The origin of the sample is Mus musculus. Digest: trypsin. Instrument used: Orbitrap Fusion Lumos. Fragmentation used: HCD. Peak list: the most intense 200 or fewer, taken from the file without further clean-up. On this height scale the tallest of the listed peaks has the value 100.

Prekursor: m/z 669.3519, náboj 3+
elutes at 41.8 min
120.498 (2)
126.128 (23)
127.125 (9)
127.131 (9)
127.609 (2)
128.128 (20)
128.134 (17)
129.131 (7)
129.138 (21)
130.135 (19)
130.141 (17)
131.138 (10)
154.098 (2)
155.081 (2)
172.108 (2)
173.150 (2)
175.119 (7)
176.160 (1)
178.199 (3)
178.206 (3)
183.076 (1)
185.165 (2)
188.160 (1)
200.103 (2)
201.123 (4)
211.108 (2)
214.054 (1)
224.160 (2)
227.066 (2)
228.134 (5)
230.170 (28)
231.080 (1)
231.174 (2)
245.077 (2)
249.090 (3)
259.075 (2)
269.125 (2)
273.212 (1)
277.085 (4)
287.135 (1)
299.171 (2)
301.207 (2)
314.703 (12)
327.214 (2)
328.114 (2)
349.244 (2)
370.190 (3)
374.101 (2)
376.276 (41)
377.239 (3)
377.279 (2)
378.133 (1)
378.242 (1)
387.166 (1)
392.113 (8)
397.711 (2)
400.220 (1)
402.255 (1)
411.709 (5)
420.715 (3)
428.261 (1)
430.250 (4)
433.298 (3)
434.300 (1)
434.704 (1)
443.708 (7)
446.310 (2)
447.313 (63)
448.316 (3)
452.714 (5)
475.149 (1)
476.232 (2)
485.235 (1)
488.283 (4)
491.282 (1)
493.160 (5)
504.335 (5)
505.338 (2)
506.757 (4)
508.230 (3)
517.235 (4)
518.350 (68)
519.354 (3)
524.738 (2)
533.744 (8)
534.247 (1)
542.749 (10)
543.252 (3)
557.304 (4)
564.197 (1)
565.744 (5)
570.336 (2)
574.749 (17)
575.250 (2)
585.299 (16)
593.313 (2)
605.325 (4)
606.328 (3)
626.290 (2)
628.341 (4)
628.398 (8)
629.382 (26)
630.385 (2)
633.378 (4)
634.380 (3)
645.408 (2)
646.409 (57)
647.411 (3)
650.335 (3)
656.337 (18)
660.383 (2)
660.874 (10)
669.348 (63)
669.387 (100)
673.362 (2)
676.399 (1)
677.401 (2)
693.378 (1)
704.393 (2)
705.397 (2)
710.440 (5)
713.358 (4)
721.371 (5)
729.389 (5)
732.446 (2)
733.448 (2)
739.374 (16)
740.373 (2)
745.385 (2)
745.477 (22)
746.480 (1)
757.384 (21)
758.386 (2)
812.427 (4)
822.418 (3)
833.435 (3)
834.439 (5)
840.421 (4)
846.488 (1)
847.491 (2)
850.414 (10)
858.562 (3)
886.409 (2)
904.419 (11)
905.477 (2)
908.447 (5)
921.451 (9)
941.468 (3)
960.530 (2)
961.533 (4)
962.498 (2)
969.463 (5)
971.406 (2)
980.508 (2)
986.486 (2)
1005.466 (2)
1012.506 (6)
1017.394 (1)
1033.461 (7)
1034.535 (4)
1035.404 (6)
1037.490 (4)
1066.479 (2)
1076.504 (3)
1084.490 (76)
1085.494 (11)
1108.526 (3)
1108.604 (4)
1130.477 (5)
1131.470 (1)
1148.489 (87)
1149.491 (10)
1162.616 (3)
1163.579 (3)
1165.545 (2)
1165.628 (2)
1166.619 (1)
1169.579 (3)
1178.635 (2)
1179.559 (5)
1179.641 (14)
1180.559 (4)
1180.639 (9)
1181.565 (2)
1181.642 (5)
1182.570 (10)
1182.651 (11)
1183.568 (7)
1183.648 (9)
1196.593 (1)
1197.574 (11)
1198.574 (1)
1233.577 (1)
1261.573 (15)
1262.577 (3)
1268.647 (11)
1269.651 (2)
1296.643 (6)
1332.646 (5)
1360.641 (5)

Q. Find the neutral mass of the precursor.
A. 2005.034 Da, from (m/z − 1.00728) × 3.

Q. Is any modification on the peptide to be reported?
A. Yes, record oxidation on M8 and a TMT 6/10/11-plex tag on K16.

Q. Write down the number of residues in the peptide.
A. It contains 16 residues.

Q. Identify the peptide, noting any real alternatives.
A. LGREEATM(ox)EDIVQAAK(tmt)
Confidence: secure, 99%

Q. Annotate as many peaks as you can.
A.
126.128: tag reporter
127.125: tag reporter
127.131: tag reporter
128.128: tag reporter
128.134: tag reporter
129.131: tag reporter
129.138: tag reporter
130.135: tag reporter
130.141: tag reporter
131.138: tag reporter
172.108: QA-28 internal
200.103: QA internal
224.160: y2^2
227.066: ED-18 internal
228.134: VQ internal
230.170: whole tag
231.080: TM(ox)-18 internal
231.174: whole tag 13C
245.077: ED internal
249.090: TM(ox) internal
259.075: M(ox)E-18 internal
277.085: M(ox)E internal
299.171: VQA internal
327.214: b3
370.190: b7-18^2
374.101: M(ox)ED-18 internal
376.276: y1
377.279: y1 13C
378.133: TM(ox)E internal
392.113: M(ox)ED internal
443.708: b8-18^2
447.313: y2
448.316: y2 13C
452.714: b8^2
493.160: TM(ox)ED internal
508.230: b9-18^2
517.235: b9^2
518.350: y3
519.354: y3 13C
557.304: a5
565.744: b10-18^2
574.749: b10^2
575.250: b10^2 13C
585.299: b5
628.341: a6
628.398: y4-18
629.382: y4-17
630.385: y4-17 13C
646.409: y4
647.411: y4 13C
656.337: b6
669.348: parent^3
729.389: a7
739.374: b7-18
740.373: b7-18 13C
745.477: y5
746.480: y5 13C
757.384: b7
758.386: b7 13C
840.421: y13^2
858.562: y6
886.409: b8-18
904.419: b8
969.463: b9-64
1005.466: a9
1033.461: b9
1084.490: b10-64
1085.494: b10-64 13C
1130.477: b10-18
1148.489: b10
1149.491: b10 13C
1197.574: b11-64
1198.574: b11-64 13C
1233.577: a11
1261.573: b11
1262.577: b11 13C
1296.643: b12-64
1332.646: a12
1360.641: b12

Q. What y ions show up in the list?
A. y1, y2, y3, y4, y5, y6 and y13.

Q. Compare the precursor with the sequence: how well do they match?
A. That is an error of -0.7 ppm, since the calculated m/z is 669.3524.

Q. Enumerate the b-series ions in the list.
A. b3, b5, b6, b7, b8, b9, b10, b11 and b12.